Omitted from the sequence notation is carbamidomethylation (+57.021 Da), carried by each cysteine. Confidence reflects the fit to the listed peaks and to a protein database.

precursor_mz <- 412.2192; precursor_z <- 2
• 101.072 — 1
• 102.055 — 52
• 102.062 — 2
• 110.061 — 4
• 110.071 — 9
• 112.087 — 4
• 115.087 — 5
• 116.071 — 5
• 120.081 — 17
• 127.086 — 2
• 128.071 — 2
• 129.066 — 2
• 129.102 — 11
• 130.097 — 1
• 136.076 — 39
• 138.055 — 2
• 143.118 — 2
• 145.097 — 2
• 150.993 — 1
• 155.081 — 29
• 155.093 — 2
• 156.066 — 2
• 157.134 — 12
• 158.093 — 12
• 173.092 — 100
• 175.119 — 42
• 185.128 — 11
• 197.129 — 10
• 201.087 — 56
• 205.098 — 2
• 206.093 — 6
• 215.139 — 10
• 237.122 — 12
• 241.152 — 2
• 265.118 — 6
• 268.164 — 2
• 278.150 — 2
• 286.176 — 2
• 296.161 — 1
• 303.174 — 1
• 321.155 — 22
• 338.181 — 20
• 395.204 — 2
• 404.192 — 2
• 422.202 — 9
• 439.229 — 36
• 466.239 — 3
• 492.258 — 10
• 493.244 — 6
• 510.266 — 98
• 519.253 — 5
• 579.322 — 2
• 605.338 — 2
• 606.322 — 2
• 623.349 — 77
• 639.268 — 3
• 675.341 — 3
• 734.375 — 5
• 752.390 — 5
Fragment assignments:
mz,ion
173.092,a2
510.266,y4
623.349,y5
201.087,b2
102.055,immonium E
175.119,y1
136.076,immonium Y
439.229,y3
321.155,y2-NH3
338.181,y2
237.122,internal TY-CO
157.134,internal IA-CO
158.093,y1-NH3
185.128,internal IA
492.258,y4-H2O
422.202,y3-NH3
493.244,y4-NH3
265.118,internal TY
752.390,y6
734.375,y6-H2O
112.087,immonium R-NH3
286.176,a3
605.338,y5-H2O
606.322,y5-NH3
303.174,y5-H2O++
296.161,b3-H2O
Suggested sequence: AEIATYR, confident, 99%
PTMs: none
Formula: C36H58N10O12
Calculated monoisotopic mass: 822.4236 Da
Error: +0.3 ppm
Intensity explained: 81%
Bond coverage: 6 of 6
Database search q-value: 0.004
From protein: Keratin, type I cytoskeletal 18 (KRT18, P05783)
Observed mass: 822.424 Da
Order taken from the database: none

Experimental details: The origin of the sample is Homo sapiens. Sample conditions: strain: HepG2; material: cells; genotype: FLAG-tagged Fam20C overexpression; extract: anti-FLAG immunoprecipitation, in-gel digest. The enzyme used for digestion was trypsin. Note that the data were acquired on Q Exactive with HCD fragmentation.